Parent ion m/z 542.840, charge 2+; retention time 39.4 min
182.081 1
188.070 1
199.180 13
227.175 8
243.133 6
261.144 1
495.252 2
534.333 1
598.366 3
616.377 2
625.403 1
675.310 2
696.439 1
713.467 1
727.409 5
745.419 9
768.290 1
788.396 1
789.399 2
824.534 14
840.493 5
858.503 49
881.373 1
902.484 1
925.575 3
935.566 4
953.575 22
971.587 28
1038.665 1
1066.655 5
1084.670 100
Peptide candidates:
- LLLERAKEL (prob. 99%)
Molecular formula: C49H89N13O14 | Calculated mass: 1083.6652 Da | Share of listed intensity explained: 92% | Cleavages seen: 8 of 8 | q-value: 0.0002 | Organism: Homo sapiens | Measured neutral mass: 1083.665 Da | Order not fixed by the main ion series: none
Ion assignments: 199.180 a2, 227.175 b2, 243.133 y2-H2O, 261.144 y2, 598.366 y5-H2O, 616.377 y5, 625.403 b5, 696.439 b6, 727.409 y6-H2O, 745.419 y6, 824.534 b7, 840.493 y7-H2O, 858.503 y7, 925.575 a8, 935.566 b8-H2O, 953.575 b8, 971.587 y8, 1084.670 p

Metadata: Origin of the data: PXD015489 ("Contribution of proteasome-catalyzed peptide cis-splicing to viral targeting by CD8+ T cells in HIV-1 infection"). Organism(s): Homo sapiens. Cells lysed, HLA-I complexes immunoprecipitated with W6/32, peptides acid-eluted, RP-HPLC fractionated (odd/even pools without beta2-microglobulin), label-free LC-MS/MS on Orbitrap Fusion Lumos with de novo sequencing. The experiment did not involve protease digestion of the sample. Acquisition instrument: Orbitrap Fusion Lumos.